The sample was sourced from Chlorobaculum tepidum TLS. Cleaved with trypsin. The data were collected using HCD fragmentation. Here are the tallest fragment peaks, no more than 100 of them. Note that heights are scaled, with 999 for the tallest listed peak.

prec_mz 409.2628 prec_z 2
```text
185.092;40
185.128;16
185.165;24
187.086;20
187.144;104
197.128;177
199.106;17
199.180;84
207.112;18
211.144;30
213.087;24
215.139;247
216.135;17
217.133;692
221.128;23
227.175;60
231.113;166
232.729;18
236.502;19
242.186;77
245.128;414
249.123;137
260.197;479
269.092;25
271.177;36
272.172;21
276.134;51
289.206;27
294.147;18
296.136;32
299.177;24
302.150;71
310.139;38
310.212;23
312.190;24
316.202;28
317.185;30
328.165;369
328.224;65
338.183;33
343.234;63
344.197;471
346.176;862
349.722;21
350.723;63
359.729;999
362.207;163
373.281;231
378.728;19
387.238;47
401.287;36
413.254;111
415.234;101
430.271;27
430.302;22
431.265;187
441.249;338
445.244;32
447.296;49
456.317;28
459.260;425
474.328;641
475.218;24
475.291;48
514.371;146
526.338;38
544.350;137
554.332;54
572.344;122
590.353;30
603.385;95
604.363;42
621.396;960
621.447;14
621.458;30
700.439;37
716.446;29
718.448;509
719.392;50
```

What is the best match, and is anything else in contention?
VPFTLLK, probability 99%

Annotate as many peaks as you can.
359.73 = y(6)++; 621.40 = y(5); 346.18 = internal PFT; 217.13 = internal PF-CO; 474.33 = y(4); 718.45 = y(6); 260.20 = y(2); 344.20 = b(3); 459.26 = internal PFTL; 245.13 = internal PF; 328.17 = internal PFT-H2O; 215.14 = internal TL; 373.28 = y(3); 197.13 = b(2); 231.11 = internal FT-H2O; 362.21 = internal FTL; 249.12 = internal FT; 572.34 = internal PFTLL; 187.14 = internal TL-CO; 603.39 = y(5)-H2O; 199.18 = internal LL-CO; 242.19 = y(2)-H2O; 328.22 = internal TLL; 350.72 = y(6)-H2O++; 227.18 = internal LL; 475.29 = internal FTLL; 700.44 = y(6)-H2O; 445.24 = b(4); 316.20 = a(3); 456.32 = y(4)-H2O; 310.21 = internal TLL-H2O; 221.13 = internal FT-CO